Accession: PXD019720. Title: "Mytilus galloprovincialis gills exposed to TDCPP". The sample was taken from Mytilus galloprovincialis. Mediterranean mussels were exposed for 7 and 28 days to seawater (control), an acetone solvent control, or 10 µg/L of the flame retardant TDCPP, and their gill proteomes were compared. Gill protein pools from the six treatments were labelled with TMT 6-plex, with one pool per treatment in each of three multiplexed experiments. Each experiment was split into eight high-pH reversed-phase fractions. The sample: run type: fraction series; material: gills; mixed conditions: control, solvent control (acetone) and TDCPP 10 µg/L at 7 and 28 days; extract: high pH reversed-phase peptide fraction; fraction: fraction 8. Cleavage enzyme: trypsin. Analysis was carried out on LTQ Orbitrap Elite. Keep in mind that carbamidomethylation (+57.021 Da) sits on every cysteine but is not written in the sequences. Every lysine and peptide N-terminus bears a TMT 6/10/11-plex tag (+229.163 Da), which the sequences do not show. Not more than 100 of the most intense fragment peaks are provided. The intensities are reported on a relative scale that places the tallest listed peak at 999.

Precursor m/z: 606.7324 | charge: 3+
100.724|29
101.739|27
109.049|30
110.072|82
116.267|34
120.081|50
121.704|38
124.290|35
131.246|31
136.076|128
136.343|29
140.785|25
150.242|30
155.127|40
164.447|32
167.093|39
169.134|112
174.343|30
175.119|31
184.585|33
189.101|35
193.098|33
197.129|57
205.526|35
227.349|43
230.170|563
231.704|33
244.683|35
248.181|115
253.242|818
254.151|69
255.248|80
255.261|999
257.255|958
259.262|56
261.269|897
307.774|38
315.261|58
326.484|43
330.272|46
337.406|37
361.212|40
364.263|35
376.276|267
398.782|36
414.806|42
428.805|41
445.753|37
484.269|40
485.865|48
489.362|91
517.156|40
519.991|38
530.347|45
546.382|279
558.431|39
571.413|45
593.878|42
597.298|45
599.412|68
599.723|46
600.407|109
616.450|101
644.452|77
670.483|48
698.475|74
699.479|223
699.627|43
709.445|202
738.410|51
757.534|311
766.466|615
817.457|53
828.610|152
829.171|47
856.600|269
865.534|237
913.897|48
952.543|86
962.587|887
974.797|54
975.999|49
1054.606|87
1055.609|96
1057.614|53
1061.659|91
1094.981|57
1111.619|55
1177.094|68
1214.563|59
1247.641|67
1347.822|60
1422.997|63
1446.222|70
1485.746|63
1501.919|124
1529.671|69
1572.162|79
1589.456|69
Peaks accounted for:
376.276 y1 +K
489.362 y2 +I
546.382 y3 +G
709.445 y4 +Y
766.466 y5 +G
865.534 y6 +V
962.587 y7 +P
1061.659 y8 +V
644.452 b2 +GK
757.534 b3 +L
856.600 b4 +V
428.805 b4++
616.450 a2
828.610 a4
254.151 internal PVG
136.076 immonium Y
230.170 whole tag
Proposed peptides:
  GKLVPVGYGIK | high
Modified residues: only the fixed ones
Precursor error: +0.4 ppm
Explained intensity: 36%
Backbone bonds with an ion: 9 of 10
Protein: Elongation factor 1-beta (MGAL_10B089654, A0A8B6H785)
Position in protein: 195-205
Species: Mytilus galloprovincialis